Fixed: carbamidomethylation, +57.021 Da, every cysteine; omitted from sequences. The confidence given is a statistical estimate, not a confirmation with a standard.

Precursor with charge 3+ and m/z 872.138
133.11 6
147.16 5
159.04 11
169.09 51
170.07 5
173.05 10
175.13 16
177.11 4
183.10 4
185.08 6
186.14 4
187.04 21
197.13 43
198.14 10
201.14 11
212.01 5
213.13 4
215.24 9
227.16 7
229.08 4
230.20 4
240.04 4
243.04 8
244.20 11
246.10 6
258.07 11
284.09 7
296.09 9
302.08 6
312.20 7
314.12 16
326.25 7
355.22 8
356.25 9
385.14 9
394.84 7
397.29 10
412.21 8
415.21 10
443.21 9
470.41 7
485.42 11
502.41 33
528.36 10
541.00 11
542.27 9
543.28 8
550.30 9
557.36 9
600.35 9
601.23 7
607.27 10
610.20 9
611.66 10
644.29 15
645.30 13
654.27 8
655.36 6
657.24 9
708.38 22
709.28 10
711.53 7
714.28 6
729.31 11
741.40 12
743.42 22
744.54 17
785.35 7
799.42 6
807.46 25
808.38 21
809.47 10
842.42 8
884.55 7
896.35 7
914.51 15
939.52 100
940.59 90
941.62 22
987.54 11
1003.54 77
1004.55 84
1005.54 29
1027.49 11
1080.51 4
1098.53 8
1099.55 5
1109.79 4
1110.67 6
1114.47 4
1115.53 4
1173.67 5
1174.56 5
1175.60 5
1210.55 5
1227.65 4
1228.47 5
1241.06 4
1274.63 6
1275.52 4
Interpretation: GEATAELLELAELTGIPVVTTLM(ox)AR
Estimated confidence: 0.99
Modifications: oxidation on M23
Elemental formula: C114H196N28O39S
Calculated mass: 2613.3935 Da
Matched intensity: 39%
Protein: Acetolactate synthase (ilvB, I7FZV4)
Protein's organism: Mycolicibacterium smegmatis
Order not shown by the fragments: G1-E2, T4-E9, G15-I16, P17-V18, T21-L22
Ions assigned: y1 at 175.13; y2 at 246.10; y3^2 at 197.13; y5 at 607.27; y6 at 708.38; y7 at 807.46; y9 at 1003.54; y9^2 at 502.41; y11 at 1173.67; y12 at 1274.63; b2 at 187.04; b3 at 258.07; b9 at 914.51; b10 at 1027.49; b11 at 1098.53; b12 at 1227.65; b20^2 at 1004.55; b2-H2O at 169.09; b3-H2O at 240.04; b5-H2O at 412.21; b7-H2O at 654.27; b11-H2O at 1080.51; a2 at 159.04; a3 at 230.20; a7 at 644.29; y6 13C at 709.28; b11 13C at 1099.55; y12 13C at 1275.52

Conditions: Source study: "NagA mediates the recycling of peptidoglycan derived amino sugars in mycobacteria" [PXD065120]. Taxon: Mycolicibacterium smegmatis. The sample: material: whole cells; medium: Middlebrook 7H9; time: mid-exponential phase (OD600 0.8); genotype: nagA deletion mutant. Digestion enzyme: trypsin. The instrument used was Orbitrap Fusion. Fragments were measured at unit resolution, so match them within 0.5 m/z.